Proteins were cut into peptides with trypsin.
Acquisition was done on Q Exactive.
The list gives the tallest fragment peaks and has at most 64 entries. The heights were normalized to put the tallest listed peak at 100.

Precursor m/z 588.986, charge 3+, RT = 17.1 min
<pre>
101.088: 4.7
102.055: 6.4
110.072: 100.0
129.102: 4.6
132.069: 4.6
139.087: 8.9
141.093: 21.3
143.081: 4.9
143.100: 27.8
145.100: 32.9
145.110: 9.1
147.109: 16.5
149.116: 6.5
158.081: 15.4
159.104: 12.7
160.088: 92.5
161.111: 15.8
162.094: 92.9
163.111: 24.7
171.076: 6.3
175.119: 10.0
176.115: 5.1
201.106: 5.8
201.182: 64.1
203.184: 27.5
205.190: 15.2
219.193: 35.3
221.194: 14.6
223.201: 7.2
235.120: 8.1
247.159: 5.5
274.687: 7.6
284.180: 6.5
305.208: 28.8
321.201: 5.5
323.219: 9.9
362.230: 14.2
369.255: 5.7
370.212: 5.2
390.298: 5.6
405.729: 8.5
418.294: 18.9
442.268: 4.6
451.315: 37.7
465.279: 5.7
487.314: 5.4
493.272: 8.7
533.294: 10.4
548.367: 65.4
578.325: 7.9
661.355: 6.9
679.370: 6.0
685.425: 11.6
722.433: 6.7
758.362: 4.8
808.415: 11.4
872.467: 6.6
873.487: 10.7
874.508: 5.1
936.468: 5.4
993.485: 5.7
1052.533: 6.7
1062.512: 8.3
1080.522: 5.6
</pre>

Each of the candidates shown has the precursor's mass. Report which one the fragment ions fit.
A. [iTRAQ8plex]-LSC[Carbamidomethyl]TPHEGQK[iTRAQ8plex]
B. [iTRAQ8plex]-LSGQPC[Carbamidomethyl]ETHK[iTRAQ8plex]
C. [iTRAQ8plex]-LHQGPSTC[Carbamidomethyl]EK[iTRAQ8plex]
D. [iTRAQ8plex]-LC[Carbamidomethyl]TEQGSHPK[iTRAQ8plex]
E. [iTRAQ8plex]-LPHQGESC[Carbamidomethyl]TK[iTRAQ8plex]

[iTRAQ8plex]-LC[Carbamidomethyl]TEQGSHPK[iTRAQ8plex], choice D. Matched b and y fragment ions: 2 for A, 2 for B, 2 for C, 11 for D and 2 for E.

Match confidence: 0.99
Assignments: 451.315: y1; 548.367: y2; 274.687: y2^2; 685.425: y3; 418.294: b1; 578.325: b2; 679.370: b3; 808.415: b4; 936.468: b5; 993.485: b6; 1080.522: b7; 661.355: b3-18; 1062.512: b7-18; 390.298: a1; 1052.533: a7; 102.055: imm. E; 110.072: imm. H; 305.208: cleaved tag